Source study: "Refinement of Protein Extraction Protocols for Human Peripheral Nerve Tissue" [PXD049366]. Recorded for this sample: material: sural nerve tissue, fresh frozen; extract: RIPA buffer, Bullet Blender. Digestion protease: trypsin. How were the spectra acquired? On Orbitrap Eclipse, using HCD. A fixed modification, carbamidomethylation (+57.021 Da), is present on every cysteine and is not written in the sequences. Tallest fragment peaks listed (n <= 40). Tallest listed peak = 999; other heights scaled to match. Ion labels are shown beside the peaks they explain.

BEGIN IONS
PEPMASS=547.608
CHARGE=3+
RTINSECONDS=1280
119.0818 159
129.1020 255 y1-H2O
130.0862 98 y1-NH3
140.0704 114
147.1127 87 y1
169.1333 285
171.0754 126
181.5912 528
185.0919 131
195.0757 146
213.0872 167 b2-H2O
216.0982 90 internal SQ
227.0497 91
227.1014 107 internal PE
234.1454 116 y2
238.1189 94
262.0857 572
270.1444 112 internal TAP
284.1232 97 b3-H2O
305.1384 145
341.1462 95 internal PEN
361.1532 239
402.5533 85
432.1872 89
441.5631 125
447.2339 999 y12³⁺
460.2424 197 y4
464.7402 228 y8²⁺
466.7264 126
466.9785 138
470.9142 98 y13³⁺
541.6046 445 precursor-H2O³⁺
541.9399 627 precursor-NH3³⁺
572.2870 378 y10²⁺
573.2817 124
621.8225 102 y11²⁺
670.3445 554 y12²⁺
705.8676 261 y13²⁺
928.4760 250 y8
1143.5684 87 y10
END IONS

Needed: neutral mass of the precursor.
From (m/z − 1.00728) × 3 we get 1639.802 Da.

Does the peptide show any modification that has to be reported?
The answer is no.

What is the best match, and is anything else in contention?
ETAPVSQPENKPESK, firm